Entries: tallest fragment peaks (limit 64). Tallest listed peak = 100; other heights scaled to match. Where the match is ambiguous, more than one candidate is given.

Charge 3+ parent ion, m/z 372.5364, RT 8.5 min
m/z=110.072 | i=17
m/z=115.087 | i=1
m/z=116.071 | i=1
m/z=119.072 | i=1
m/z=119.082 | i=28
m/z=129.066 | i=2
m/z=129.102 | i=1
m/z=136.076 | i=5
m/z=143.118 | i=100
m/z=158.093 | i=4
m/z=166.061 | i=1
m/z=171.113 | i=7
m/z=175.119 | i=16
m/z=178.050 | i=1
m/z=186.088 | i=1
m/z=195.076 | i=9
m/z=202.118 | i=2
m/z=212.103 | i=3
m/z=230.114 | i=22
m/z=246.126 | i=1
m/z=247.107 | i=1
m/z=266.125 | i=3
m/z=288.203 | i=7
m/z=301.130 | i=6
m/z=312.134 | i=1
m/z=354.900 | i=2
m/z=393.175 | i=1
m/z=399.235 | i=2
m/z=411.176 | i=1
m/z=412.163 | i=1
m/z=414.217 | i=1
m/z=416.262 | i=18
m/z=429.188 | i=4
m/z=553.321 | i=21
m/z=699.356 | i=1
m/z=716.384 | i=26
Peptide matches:
* GITQYHQIR 99%
Modified residues: none | Mass error: -0.9 ppm | Cleavages seen: 6 of 8 | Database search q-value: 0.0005 | Observed mass: 1114.587 Da
Ion assignments: 110.072 imm. H, 136.076 imm. Y, 143.118 a2+, 158.093 y1-NH3+, 171.113 b2+, 175.119 y1+, 202.118 internal TQ-CO, 212.103 internal TQ-H2O, 230.114 internal TQ, 266.125 internal HQ, 288.203 y2+, 301.130 internal YH, 393.175 internal TQY, 399.235 y3-NH3+, 416.262 y3+, 429.188 internal QYH, 553.321 y4+, 699.356 y5-NH3+, 716.384 y5+

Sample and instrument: Proteins were cut into peptides with trypsin. The mass spectrometer used for acquisition was Q Exactive.